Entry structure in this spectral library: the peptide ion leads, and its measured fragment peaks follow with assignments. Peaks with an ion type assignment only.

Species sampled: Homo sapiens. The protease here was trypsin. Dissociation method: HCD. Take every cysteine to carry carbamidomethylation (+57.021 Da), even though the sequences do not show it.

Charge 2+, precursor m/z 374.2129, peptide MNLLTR
175.12 37 y1
215.14 5 internal-LT
229.06 12 b2-NH3
246.09 43 b2
259.14 11 y2-NH3
276.17 40 y2
389.25 50 y3
502.34 77 y4
599.35 23 y5-NH3
616.38 100 y5
Est. probability: 95%

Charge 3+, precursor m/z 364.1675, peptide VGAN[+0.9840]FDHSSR
110.07 11 Imm-H
120.08 18 Imm-F
129.07 18 internal-GA
129.10 18 a2
157.10 15 b2
175.12 14 y1
243.62 22 y4 2+
244.09 7 internal-GAN[+0.9840]
253.09 3 internal-DH
262.15 10 y2
301.14 15 y5 2+
349.18 42 y3
374.67 42 y6 2+
378.13 6 internal-N[+0.9840]FD
423.18 15 y7-H2O 2+
423.67 13 y7-NH3 2+
432.18 100 y7 2+
467.70 29 y8 2+
486.24 71 y4
487.20 12 y9-H2O 2+
496.22 90 y9 2+
583.26 4 y5-H2O
601.27 72 y5
748.34 32 y6
845.35 7 y7-H2O
863.36 44 y7
Est. probability: 99%

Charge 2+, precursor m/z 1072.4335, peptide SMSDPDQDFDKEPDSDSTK
191.08 12 a2
213.09 5 internal-DP
219.08 13 b2
278.11 5 a3
335.19 18 y3
341.15 5 internal-PDQ
415.15 10 internal-SDPD
456.17 13 internal-DPDQ
537.25 32 y5
633.22 5 b6
749.33 61 y7
853.35 5 y15-H2O 2+
860.36 16 y8-H2O
862.37 100 y15 2+
878.37 17 y8
963.40 11 y17 2+
1006.47 21 y9
1063.92 11 precursor-NH3 2+
1138.38 5 b10
1268.55 13 y11
1383.60 12 y12
1395.54 20 b12
1607.63 5 b14
1723.72 8 y15
1724.72 10 y15 iso1
1809.67 9 b16
Est. probability: 99%

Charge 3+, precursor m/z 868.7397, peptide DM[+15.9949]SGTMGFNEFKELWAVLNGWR
120.08 10 Imm-F
159.09 34 Imm-W
175.12 9 y1
199.07 10 b2-CH4SO
263.07 64 b2
350.10 17 b3
490.16 14 b5-H2O
532.26 25 y4
645.34 42 y5
736.80 9 b13-H2O 2+
744.41 31 y6
815.45 68 y7
983.50 63 y16 2+
1001.53 83 y8
1049.02 41 y17 2+
1099.54 18 y18 2+
1114.61 22 y9
1128.06 41 y19 2+
1162.55 26 y20-H2O 2+
1171.57 100 y20 2+
1243.66 39 y10
1371.73 15 y11
Est. probability: 99%

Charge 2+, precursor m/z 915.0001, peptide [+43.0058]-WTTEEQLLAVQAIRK
159.09 14 Imm-W
230.09 27 b1
303.22 36 y2
331.14 14 b2
414.18 40 b3-H2O
487.34 31 y4
543.22 55 b4-H2O
615.39 67 y5
714.46 44 y6
749.94 14 y13 2+
785.50 100 y7
800.46 63 y14 2+
898.59 50 y8
906.50 53 precursor-NH3 2+
931.42 52 b7
1011.67 57 y9
1139.72 62 y10
1268.78 40 y11
1397.83 15 y12
1498.88 14 y13
Est. probability: 99%